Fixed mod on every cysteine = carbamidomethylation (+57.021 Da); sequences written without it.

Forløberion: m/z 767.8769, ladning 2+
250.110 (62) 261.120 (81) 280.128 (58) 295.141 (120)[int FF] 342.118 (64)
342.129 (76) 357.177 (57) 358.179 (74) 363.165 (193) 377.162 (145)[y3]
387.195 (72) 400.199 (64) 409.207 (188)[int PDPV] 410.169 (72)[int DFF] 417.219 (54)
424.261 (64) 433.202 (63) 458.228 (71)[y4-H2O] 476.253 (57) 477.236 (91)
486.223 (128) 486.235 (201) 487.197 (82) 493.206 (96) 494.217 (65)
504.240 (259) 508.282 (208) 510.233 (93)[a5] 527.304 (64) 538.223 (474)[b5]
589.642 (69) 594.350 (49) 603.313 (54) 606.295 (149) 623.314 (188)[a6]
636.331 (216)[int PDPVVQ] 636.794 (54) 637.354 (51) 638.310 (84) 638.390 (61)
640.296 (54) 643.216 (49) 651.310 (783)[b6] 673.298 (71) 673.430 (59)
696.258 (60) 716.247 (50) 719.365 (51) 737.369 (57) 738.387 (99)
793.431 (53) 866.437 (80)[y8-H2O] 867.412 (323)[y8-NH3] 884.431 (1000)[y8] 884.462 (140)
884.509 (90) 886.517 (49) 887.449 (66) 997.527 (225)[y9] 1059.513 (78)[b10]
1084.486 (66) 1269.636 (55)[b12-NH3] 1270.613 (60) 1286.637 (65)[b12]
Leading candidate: GADFFLPDPVVQTE (likely)
Neutral mass: 1533.739 Da

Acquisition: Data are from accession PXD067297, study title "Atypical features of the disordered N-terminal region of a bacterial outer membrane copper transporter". The specimen is from Caulobacter vibrioides NA1000. Sample details: strain: NA1000; medium: PYE. Enzymatic digestion was performed using trypsin. Tandem mass spectra were obtained on timsTOF Pro.